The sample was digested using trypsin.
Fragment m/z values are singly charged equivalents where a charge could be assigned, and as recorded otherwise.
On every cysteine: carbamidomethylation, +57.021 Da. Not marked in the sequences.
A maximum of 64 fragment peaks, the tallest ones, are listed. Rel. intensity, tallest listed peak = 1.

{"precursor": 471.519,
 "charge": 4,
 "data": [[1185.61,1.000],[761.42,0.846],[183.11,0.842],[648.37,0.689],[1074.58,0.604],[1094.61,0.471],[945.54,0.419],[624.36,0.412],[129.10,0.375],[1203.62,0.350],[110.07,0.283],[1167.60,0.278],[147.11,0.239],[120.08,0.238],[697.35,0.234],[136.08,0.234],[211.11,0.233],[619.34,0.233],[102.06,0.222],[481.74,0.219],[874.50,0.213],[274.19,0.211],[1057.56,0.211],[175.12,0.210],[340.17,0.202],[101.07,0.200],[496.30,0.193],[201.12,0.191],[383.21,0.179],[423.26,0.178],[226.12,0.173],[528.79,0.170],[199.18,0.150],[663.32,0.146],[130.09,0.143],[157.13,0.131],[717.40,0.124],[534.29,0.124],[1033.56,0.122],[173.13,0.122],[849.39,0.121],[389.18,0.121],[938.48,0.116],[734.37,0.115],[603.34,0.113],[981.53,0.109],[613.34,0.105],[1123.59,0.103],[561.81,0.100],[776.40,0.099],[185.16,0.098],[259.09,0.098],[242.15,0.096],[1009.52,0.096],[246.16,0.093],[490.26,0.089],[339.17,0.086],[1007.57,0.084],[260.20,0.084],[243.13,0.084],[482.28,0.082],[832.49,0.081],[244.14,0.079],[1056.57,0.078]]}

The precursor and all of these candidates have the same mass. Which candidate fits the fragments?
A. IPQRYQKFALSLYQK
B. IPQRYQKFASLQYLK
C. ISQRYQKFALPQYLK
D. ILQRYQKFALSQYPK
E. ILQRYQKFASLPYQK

Result: C, ISQRYQKFALPQYLK. Per candidate, the matched b and y ions number 1 for A, 3 for B, 8 for C, 1 for D and 2 for E.

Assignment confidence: confident, 99%
Labelled peaks:
* 183.11 = b2-H2O
* 648.37 = y5
* 129.10 = y1-H2O
* 147.11 = y1
* 120.08 = imm F
* 136.08 = imm Y
* 101.07 = imm Q
* 201.12 = b2
* 423.26 = y3
* 130.09 = y1-NH3
* 534.29 = y4-NH3
* 1033.56 = b8-H2O
* 173.13 = a2
* 561.81 = b9++
* 776.40 = b6
* 260.20 = y2
* 832.49 = y7